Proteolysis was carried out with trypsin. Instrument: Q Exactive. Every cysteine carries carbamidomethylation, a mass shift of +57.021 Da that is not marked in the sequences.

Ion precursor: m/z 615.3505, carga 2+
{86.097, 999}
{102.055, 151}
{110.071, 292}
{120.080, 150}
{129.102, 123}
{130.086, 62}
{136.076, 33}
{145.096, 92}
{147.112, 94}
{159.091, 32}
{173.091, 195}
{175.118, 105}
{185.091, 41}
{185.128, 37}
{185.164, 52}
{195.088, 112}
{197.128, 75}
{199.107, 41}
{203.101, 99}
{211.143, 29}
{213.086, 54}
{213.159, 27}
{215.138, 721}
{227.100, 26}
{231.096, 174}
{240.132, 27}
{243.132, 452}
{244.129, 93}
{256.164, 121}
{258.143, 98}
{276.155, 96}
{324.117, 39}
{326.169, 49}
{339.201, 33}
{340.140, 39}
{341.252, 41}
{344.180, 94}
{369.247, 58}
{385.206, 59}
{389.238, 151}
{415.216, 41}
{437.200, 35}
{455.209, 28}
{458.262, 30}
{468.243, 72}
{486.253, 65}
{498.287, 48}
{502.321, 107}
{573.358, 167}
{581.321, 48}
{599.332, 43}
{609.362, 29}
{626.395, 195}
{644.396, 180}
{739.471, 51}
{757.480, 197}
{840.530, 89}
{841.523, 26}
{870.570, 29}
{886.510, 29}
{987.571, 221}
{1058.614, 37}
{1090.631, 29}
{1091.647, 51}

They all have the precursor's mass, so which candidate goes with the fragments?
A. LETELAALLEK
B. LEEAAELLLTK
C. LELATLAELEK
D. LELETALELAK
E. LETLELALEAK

Answer: A, LETELAALLEK. b and y ion matches: 10 for A, 3 for B, 5 for C, 5 for D and 6 for E.

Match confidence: 99%
Peak assignments:
- y1, 147.112
- y2, 276.155
- y3, 389.238
- y4, 502.321
- y5, 573.358
- y6, 644.396
- y7, 757.480
- y9, 987.571
- b2, 243.132
- b3, 344.180
- y1-H2O, 129.102
- y1-NH3, 130.086
- y2-H2O, 258.143
- y7-H2O, 739.471
- b3-H2O, 326.169
- b4-H2O, 455.209
- a2, 215.138
- internal LA, 185.128
- internal ET-CO, 203.101
- internal ET-H2O, 213.086
- internal ET, 231.096
- internal LAA, 256.164
- internal LAAL, 369.247
- internal ELAA, 385.206
- internal TELA, 415.216
- imm L/I, 86.097
- imm E, 102.055